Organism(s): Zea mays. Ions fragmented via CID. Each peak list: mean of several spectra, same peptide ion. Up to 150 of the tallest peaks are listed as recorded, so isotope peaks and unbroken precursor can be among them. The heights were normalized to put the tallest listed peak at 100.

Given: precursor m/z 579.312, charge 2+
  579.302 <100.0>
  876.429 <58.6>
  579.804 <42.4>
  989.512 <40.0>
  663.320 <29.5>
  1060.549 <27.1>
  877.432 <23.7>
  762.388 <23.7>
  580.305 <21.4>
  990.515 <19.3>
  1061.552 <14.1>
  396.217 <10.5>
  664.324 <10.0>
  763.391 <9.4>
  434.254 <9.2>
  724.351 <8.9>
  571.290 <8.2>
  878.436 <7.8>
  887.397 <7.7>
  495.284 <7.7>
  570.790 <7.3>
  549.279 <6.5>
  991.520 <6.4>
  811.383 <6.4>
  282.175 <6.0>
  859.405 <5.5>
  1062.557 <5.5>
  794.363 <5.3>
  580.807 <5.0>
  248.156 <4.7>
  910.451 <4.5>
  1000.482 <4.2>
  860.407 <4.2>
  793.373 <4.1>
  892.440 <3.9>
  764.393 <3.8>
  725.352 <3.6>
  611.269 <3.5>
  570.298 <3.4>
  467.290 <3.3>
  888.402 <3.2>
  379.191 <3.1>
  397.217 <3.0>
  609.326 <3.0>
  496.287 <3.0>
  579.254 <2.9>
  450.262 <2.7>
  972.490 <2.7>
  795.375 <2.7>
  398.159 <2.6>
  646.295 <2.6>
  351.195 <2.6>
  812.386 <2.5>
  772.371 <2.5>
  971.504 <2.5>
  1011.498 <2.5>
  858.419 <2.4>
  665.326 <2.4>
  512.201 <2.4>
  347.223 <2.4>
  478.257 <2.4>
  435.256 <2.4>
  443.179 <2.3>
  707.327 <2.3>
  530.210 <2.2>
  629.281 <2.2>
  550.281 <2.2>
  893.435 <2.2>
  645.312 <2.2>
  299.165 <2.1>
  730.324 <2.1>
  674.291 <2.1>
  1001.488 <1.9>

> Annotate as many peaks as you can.
y2+ at 248.156 | y3+ at 347.223 | y4+ at 434.254 | y5+ at 549.279 | y6+ at 663.320 | y7+ at 762.388 | y8+ at 876.429 | y9+ at 989.512 | y10+ at 1060.549 | b3+ at 282.175 | b4+ at 396.217 | b5+ at 495.284 | b6+ at 609.326 | b7+ at 724.351 | b8+ at 811.383 | b9+ at 910.451 | b10+ at 1011.498 | y6-H2O+ at 645.312 | y6-NH3+ at 646.295 | y8-H2O+ at 858.419 | y8-NH3+ at 859.405 | y9-H2O+ at 971.504 | y9-NH3+ at 972.490 | b4-NH3+ at 379.191 | b5-NH3+ at 478.257 | b7-NH3+ at 707.327 | b8-H2O+ at 793.373 | b9-H2O+ at 892.440 | a5+ at 467.290 | p-H2O++ at 570.298 | p-NH3++ at 570.790 | p++ at 579.302 | internal AIN at 299.165 | internal NVND at 443.179 | b4+ isotope at 397.217 | y4+ isotope at 435.256 | b5+ isotope at 496.287 | y5+ isotope at 550.281 | p-NH3++ isotope at 571.290 | p++ isotope at 579.804 | p++ 2nd isotope at 580.305 | p++ 3rd isotope at 580.807 | y6+ isotope at 664.324 | y6+ 2nd isotope at 665.326 | b7+ isotope at 725.352 | y7+ isotope at 763.391 | y7+ 2nd isotope at 764.393 | b8+ isotope at 812.386 | y8-NH3+ isotope at 860.407 | y8+ isotope at 877.432 | y8+ 2nd isotope at 878.436 | b9-H2O+ isotope at 893.435 | y9+ isotope at 990.515 | y9+ 2nd isotope at 991.520 | y10+ isotope at 1061.552 | y10+ 2nd isotope at 1062.557

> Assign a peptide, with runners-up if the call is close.
PAINVNDSVTK
Conf.: 99%

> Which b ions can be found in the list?
b3, b4, b5, b6, b7, b8, b9 and b10.